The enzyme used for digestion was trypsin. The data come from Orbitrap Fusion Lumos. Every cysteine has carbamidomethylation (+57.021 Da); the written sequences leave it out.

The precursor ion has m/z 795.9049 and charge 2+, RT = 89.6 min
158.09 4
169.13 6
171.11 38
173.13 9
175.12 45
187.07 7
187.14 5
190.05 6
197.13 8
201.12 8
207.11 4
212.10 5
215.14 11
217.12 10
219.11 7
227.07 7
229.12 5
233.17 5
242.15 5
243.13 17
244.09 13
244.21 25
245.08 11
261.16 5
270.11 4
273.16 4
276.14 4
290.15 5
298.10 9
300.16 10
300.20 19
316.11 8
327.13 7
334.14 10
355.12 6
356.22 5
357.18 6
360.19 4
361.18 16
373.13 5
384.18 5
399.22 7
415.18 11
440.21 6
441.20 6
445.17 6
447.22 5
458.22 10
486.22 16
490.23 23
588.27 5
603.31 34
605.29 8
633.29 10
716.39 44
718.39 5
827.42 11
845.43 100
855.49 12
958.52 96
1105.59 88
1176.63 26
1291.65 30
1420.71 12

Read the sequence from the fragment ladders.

Given a precursor m/z of 795.9049 and a charge of 2+, the neutral mass equals 1589.795 Da.

Start at 19.018 (water plus a proton) and follow the y series from the C-terminus:
y1 175.12: +156.10 = R
y2 290.15: +115.03 = D
y3 361.18: +71.03 = A
y4 490.23: +129.05 = E
y5 603.31: +113.08 = L/I
y6 716.39: +113.08 = L/I
y7 845.43: +129.04 = E
y8 958.52: +113.09 = L/I
y9 1105.59: +147.07 = F
y10 1176.63: +71.04 = A
y11 1291.65: +115.02 = D
y12 1420.71: +129.06 = E
What is left from the last y ion to MH+: 170.09 = possibly A + V, or G + L/I (order not shown)

b ladder, read from the N-terminal end, beginning with a proton (1.007):
b2 171.11: +170.10 = possibly A + V, or G + L/I (order not shown)
b3 300.16: +129.05 = E
b4 415.18: +115.02 = D
b5 486.22: +71.04 = A
b6 633.29: +147.07 = F

Reading, N- to C-terminus: [170.10]EDAFLELLEADR (unresolved stretches are given as masses). Any L could be I.

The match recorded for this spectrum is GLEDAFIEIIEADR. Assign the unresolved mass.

Gap 170.10 -> GL (170.106)
Whole peptide: calculated 1589.794 Da, measured 1589.795.

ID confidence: 99%
Fragment assignments:
m/z 158.09: y1-NH3
m/z 171.11: b2
m/z 175.12: y1
m/z 187.07: int DA
m/z 215.14: int LE-CO
m/z 219.11: int AF
m/z 227.07: int ED-H2O
m/z 233.17: int FI-CO
m/z 243.13: int LE
m/z 245.08: int ED
m/z 261.16: int FI
m/z 290.15: y2
m/z 298.10: int EDA-H2O
m/z 300.16: b3
m/z 316.11: int EDA
m/z 334.14: int DAF
m/z 356.22: int IEI
m/z 361.18: y3
m/z 415.18: b4
m/z 447.22: int DAFI
m/z 458.22: a5
m/z 486.22: b5
m/z 490.23: y4
m/z 603.31: y5
m/z 605.29: a6
m/z 633.29: b6
m/z 716.39: y6
m/z 827.42: y7-H2O
m/z 845.43: y7
m/z 958.52: y8
m/z 1105.59: y9
m/z 1176.63: y10
m/z 1291.65: y11
m/z 1420.71: y12